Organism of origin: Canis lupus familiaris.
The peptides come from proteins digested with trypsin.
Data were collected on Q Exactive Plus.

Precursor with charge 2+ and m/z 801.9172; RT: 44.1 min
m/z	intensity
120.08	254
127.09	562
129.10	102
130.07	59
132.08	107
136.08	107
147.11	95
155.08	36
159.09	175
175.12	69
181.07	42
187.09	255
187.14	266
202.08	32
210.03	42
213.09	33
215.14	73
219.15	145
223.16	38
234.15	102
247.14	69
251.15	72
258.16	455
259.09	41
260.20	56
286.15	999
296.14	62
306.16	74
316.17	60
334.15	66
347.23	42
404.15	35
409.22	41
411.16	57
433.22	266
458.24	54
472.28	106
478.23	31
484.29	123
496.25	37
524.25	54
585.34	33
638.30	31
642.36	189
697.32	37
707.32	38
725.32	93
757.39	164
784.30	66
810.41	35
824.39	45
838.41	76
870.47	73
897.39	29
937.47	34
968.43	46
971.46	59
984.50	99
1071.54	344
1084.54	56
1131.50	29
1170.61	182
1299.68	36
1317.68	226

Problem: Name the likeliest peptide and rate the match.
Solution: VWFVSNIDGTHISK
Est. probability: 99%
Close rivals: none

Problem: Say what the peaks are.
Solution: y1 = 147.11; y2 = 234.15; y3 = 347.23; y4 = 484.29; y5 = 585.34; y6 = 642.36; y7 = 757.39; y8 = 870.47; y10 = 1071.54; y11 = 1170.61; y12 = 1317.68; b2 = 286.15; b3 = 433.22; y1-H2O = 129.10; y12-H2O = 1299.68; a2 = 258.16; int(SN) = 202.08; int(FV-CO) = 219.15; int(HI-CO) = 223.16; int(FV) = 247.14; int(HI) = 251.15; int(GTH) = 296.14; int(GTHI) = 409.22; int(DGTH) = 411.16; imm F = 120.08; imm W = 159.09

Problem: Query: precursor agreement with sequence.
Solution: The calculated value is m/z 801.9174, and the resulting error is -0.2 ppm.

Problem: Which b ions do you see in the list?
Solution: b2 and b3.

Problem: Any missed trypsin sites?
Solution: No missed sites.